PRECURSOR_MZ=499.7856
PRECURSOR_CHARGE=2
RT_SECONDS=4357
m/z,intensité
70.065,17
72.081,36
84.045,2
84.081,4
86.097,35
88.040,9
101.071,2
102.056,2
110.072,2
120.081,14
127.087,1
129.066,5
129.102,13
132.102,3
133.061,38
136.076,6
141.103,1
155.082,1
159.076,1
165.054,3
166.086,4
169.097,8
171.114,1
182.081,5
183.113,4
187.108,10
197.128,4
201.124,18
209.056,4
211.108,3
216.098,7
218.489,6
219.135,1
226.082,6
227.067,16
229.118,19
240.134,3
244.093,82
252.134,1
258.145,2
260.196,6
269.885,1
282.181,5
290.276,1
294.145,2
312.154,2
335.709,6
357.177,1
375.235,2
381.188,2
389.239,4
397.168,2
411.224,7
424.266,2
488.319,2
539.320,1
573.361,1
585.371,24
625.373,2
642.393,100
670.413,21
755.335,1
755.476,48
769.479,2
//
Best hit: DQIGPLRSL (99%)
Chemical formula: C43H75N13O14 | Precursor mass error: +1.0 ppm | Explained intensity: 60% | Organism: Homo sapiens | Measured neutral mass: 997.557 Da | Order not shown by the fragments: D1-Q2
Peaks accounted for: 132.102 is y1; 219.135 is y2; 375.235 is y3; 488.319 is y4; 585.371 is y5; 642.393 is y6; 755.476 is y7; 244.093 is b2; 357.177 is b3; 201.124 is y2-H2O; 625.373 is y6-NH3; 226.082 is b2-H2O; 227.067 is b2-NH3; 397.168 is b4-NH3; 88.040 is a1; 216.098 is a2; 127.087 is GP-CO internal; 155.082 is GP internal; 171.114 is IG internal; 424.266 is GPLR internal; 70.065 is immonium P; 84.045 is immonium Q-NH3; 86.097 is immonium L/I; 101.071 is immonium Q

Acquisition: Source species: Homo sapiens. The sample: extract: MHC class I immunoprecipitated peptides. These peptides were analyzed without prior protease digestion. Acquisition instrument: orbitrap.